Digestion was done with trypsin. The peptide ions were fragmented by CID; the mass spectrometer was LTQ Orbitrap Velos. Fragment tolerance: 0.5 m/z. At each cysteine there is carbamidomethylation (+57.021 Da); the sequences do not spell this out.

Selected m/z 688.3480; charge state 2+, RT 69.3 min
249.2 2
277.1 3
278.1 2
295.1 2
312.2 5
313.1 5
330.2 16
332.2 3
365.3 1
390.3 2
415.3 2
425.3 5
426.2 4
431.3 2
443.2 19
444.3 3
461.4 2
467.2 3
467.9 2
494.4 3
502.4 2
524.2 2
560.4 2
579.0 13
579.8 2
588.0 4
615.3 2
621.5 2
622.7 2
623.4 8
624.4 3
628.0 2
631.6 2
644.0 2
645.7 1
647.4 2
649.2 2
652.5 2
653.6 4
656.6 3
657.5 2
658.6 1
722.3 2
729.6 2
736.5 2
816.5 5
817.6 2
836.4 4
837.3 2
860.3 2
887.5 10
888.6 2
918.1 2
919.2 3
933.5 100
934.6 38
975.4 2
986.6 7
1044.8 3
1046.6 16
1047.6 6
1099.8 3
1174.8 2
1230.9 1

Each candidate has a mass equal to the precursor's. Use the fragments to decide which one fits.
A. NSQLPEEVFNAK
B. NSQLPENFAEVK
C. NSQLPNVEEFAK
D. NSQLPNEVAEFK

C: NSQLPNVEEFAK. How many b and y ions does each candidate match? 12 for A, 10 for B, 14 for C and 12 for D.

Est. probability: 99%
Peak assignments:
312.2,b3-H2O
330.2,b3
365.3,y3
425.3,b4-H2O
443.2,b4
444.3,b4 isotope
467.2,y8^2
494.4,y4
579.0,y10-H2O^2
588.0,y10^2
623.4,y5
624.4,y5 isotope
736.5,b7-NH3
836.4,y7
837.3,y7 isotope
933.5,y8
934.6,y8 isotope
1046.6,y9
1047.6,y9 isotope
1174.8,y10